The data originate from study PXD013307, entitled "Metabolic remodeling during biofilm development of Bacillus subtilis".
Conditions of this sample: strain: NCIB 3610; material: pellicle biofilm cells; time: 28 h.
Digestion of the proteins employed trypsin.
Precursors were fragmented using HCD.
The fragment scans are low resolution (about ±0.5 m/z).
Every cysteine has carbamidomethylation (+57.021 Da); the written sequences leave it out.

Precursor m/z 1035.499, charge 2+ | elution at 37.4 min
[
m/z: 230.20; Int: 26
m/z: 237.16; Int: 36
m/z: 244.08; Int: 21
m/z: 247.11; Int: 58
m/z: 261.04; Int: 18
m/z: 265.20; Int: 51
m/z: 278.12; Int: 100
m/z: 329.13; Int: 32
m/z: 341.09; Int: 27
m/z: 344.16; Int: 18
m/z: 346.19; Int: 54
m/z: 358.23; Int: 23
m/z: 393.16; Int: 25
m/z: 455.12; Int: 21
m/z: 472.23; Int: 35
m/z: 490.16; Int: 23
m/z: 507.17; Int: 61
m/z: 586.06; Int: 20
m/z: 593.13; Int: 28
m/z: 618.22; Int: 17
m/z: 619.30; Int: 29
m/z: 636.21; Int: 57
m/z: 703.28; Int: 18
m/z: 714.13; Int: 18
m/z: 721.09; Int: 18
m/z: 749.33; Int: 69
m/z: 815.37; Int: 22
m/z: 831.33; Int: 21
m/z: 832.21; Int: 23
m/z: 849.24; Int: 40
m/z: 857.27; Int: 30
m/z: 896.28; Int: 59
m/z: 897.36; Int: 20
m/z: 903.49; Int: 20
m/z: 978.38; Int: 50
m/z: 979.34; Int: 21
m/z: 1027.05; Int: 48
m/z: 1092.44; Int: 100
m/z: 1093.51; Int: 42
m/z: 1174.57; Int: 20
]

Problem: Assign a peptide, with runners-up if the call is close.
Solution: YTVNDKQEPVFLENDMK
Certainty: confident

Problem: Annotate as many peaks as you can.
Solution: 278.12 y2 +MK | 393.16 y3 +D | 507.17 y4 +N | 636.21 y5 +E | 749.33 y6 +L | 896.28 y7 +F | 1092.44 y9 +PV | 903.49 y15^2 | 265.20 b2 +YT | 593.13 b5 +VND | 849.24 b7 +KQ | 978.38 b8 +E | 1174.57 b10 +PV | 261.04 y2-NH3 | 490.16 y4-NH3 | 618.22 y5-H2O | 247.11 b2-H2O | 346.19 b3-H2O | 703.28 b6-H2O | 831.33 b7-H2O | 832.21 b7-NH3 | 237.16 a2 | 897.36 y7 13C | 979.34 b8 13C | 1093.51 y9 13C

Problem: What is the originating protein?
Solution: Uncharacterized protein YphF (yphF, P39911), residues 226 to 242.

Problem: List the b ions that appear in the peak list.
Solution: b2, b5, b7, b8 and b10.

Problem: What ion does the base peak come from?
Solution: You are looking at y2 at m/z 278.12, which corresponds to the last 2 residues (MK), charge 1+.